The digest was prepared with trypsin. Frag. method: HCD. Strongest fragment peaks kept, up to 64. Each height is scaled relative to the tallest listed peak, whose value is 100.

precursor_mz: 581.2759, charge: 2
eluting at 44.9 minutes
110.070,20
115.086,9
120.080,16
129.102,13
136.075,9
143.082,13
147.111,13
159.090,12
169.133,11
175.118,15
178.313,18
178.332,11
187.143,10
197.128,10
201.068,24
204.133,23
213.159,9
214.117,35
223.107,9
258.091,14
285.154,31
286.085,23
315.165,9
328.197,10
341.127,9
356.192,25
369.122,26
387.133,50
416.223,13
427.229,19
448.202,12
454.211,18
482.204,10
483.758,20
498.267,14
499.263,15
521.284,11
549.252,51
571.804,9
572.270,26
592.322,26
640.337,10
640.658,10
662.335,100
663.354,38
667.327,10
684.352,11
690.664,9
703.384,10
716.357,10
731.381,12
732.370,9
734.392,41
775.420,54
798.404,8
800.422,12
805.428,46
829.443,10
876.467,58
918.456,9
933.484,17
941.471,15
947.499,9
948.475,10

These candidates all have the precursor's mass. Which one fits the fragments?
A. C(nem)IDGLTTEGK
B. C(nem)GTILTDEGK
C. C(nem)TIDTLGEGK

Choice B (C(nem)GTILTDEGK).

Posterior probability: 0.99
Labelled peaks: y6 = 662.34 | y8 = 876.47 | y7 = 775.42 | y5 = 549.25 | b3 = 387.13 | b3-H2O = 369.12 | parent-H2O++ = 572.27 | a1 = 201.07 | y2 = 204.13 | b2 = 286.09 | y9 = 933.48 | a2 = 258.09 | y1-H2O = 129.10 | y1 = 147.11 | y4 = 448.20 | b4-H2O = 482.20 | y3-H2O = 315.17